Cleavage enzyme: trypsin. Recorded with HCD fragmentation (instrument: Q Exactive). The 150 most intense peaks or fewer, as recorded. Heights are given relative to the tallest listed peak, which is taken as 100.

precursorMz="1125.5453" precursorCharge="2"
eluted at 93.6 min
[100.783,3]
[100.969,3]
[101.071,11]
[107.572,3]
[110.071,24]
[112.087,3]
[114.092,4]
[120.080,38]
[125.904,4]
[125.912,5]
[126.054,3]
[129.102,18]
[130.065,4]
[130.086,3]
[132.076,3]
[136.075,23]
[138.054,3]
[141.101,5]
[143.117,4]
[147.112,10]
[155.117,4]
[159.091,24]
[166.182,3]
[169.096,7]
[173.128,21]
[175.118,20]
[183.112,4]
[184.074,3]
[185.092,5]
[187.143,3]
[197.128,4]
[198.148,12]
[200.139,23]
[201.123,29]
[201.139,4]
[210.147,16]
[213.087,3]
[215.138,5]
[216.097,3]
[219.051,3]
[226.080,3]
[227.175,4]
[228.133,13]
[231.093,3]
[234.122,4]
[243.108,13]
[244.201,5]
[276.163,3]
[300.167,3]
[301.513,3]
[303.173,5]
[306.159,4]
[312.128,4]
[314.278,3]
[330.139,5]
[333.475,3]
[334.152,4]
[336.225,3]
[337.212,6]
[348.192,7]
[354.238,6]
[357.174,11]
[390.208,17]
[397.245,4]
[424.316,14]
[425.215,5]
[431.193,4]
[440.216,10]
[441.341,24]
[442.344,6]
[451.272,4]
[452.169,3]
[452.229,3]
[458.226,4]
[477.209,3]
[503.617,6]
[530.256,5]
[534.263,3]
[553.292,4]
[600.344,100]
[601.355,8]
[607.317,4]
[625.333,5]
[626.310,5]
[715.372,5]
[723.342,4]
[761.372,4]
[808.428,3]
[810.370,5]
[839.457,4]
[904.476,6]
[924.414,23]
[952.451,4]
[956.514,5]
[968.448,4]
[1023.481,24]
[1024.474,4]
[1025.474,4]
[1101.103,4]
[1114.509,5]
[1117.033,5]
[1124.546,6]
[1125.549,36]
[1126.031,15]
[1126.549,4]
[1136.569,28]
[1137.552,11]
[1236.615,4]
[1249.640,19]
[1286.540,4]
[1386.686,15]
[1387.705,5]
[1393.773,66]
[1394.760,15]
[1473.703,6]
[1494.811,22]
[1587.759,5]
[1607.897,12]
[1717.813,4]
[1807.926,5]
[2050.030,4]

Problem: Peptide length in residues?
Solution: Peptide length = 19 residues.

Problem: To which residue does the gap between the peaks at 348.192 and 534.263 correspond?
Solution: The separation is 186.071, consistent with tryptophan (W) at residue mass 186.079.

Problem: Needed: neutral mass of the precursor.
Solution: Applying (m/z − 1.00728) × 2 yields 2249.076 Da.

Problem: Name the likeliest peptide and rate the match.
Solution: SLFWENSHLLVNSFADNTR - secure, 99%

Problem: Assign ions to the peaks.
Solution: 110.071 (imm H), 112.087 (imm R-NH3), 120.080 (imm F), 159.091 (imm W), 173.128 (a2), 175.118 (y1), 183.112 (b2-H2O), 201.123 (b2), 276.163 (y2), 348.192 (b3), 390.208 (y3), 534.263 (b4), 625.333 (y11 2+), 723.342 (y6), 810.370 (y7), 924.414 (y8), 1023.481 (y9), 1114.509 (b9), 1117.033 (parent-NH3 2+), 1125.549 (parent 2+), 1136.569 (y10), 1249.640 (y11), 1386.686 (y12), 1587.759 (y14)

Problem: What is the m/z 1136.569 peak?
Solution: m/z 1136.569 is due to y10, that is, the last 10 residues (LVNSFADNTR), charge 1+.

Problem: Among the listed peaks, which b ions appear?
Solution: b2, b3, b4 and b9.